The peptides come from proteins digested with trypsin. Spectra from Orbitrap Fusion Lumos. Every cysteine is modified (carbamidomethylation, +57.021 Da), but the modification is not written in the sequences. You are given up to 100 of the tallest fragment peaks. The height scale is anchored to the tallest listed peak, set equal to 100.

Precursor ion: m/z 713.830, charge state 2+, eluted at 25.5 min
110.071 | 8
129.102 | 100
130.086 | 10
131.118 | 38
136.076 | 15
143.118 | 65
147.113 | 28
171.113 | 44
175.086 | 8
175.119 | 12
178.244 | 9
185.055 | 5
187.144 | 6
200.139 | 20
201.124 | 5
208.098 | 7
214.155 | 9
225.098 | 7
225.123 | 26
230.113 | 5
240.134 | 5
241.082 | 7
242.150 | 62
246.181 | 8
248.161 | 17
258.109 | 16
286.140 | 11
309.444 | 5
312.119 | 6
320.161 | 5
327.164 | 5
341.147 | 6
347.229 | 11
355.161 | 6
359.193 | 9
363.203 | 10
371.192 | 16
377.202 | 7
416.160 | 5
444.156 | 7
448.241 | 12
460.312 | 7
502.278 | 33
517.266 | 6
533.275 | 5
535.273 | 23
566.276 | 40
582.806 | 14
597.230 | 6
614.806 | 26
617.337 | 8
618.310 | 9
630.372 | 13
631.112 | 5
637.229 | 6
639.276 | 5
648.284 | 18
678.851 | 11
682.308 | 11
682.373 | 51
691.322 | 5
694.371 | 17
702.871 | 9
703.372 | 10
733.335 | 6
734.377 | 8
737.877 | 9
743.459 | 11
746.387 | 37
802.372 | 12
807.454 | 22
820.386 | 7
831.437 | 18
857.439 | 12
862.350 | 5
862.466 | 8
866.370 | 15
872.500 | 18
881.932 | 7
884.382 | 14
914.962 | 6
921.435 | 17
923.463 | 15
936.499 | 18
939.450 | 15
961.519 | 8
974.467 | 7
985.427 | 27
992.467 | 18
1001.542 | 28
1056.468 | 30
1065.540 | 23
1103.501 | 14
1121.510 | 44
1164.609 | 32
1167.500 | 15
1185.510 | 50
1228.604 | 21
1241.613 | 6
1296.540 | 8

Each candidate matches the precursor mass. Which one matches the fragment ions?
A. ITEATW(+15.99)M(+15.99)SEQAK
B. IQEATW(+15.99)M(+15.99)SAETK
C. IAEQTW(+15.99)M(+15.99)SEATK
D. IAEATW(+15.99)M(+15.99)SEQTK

Choose B, IQEATW(+15.99)M(+15.99)SAETK.

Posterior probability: 90%
Labelled peaks: 129.102 is y1-H2O | 130.086 is y1-NH3 | 147.113 is y1 | 214.155 is a2 | 225.123 is b2-NH3 | 242.150 is b2 | 248.161 is y2 | 359.193 is y3-H2O | 371.192 is b3 | 377.202 is y3 | 448.241 is y4 | 517.266 is y5-H2O | 535.273 is y5 | 618.310 is y6-CH4SO | 648.284 is y11-H2O++ | 682.308 is y6 | 820.386 is y7-CH4SO | 866.370 is y7-H2O | 884.382 is y7 | 921.435 is y8-CH4SO | 985.427 is y8 | 992.467 is y9-CH4SO | 1056.468 is y9 | 1121.510 is y10-CH4SO | 1167.500 is y10-H2O | 1185.510 is y10 | 1296.540 is y11-NH3